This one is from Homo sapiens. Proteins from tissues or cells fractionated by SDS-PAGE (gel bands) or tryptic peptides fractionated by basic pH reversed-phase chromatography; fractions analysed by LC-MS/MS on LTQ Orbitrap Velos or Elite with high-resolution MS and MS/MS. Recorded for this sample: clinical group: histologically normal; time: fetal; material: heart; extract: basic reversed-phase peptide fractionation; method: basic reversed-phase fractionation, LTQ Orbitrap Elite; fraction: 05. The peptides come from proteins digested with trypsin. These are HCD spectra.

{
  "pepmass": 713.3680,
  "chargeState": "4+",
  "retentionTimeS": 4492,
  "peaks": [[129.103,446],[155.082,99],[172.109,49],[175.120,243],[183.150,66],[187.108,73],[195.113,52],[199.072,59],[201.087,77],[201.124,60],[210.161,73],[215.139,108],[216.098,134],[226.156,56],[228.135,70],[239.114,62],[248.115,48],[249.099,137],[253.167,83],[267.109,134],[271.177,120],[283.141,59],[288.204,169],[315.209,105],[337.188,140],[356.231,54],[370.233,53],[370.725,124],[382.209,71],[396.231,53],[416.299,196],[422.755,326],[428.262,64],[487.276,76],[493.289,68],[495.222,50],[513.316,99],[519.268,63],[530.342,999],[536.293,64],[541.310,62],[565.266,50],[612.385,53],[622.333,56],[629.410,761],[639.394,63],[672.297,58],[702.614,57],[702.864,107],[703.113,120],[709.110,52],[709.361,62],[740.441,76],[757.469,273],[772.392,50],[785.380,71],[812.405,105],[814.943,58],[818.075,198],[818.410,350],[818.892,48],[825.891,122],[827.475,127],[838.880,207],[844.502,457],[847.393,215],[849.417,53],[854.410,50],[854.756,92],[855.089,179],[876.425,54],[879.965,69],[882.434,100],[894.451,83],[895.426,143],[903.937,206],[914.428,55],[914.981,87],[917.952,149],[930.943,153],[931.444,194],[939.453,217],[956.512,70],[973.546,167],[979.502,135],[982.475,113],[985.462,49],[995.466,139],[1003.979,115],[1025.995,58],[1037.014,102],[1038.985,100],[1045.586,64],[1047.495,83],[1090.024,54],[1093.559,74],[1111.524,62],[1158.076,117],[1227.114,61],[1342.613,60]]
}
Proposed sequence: [Carbamyl]-KVQHELDEAEERADIAESQVNKLR
ID confidence: 99%
Runners-up: none
Monoisotopic mass: 2849.4268 Da | Precursor neutral mass: 2849.443 Da
Identified fragments: 175.120: y(1), 288.204: y(2), 416.299: y(3), 530.342: y(4), 629.410: y(5), 315.209: y(5)^2+, 757.469: y(6), 844.502: y(7), 422.755: y(7)^2+, 973.546: y(8), 487.276: y(8)^2+, 814.943: y(14)^2+, 914.981: y(16)^2+, 979.502: y(17)^2+, 1037.014: y(18)^2+, 1093.559: y(19)^2+, 1158.076: y(20)^2+, 772.392: y(20)^3+, 818.075: y(21)^3+, 172.109: b(1), 271.177: b(2), 536.293: b(4), 847.393: b(14)^2+, 565.266: b(14)^3+, 903.937: b(15)^2+, 939.453: b(16)^2+, 1003.979: b(17)^2+, 1047.495: b(18)^2+, 1111.524: b(19)^2+, 855.089: b(22)^3+, 513.316: y(4)-17, 612.385: y(5)-17, 740.441: y(6)-17, 370.725: y(6)-17^2+, 827.475: y(7)-17, 956.512: y(8)-17, 253.167: b(2)-18, 382.209: b(3)-17, 519.268: b(4)-17, 876.425: b(7)-17, 838.880: b(14)-17^2+, 895.426: b(15)-17^2+, 930.943: b(16)-17^2+, 995.466: b(17)-17^2+, 1038.985: b(18)-17^2+, 709.110: precursor-17^4+, 201.087: internal EA, 216.098: internal SQ, 228.135: internal VQ, 239.114: internal HE-28, 249.099: internal HE-18, 267.109: internal HE, 356.231: internal NKL, 495.222: internal HELD, 709.361: precursor-17^4+ iso1, 818.410: y(21)^3+ iso1, 931.444: b(16)-17^2+ iso1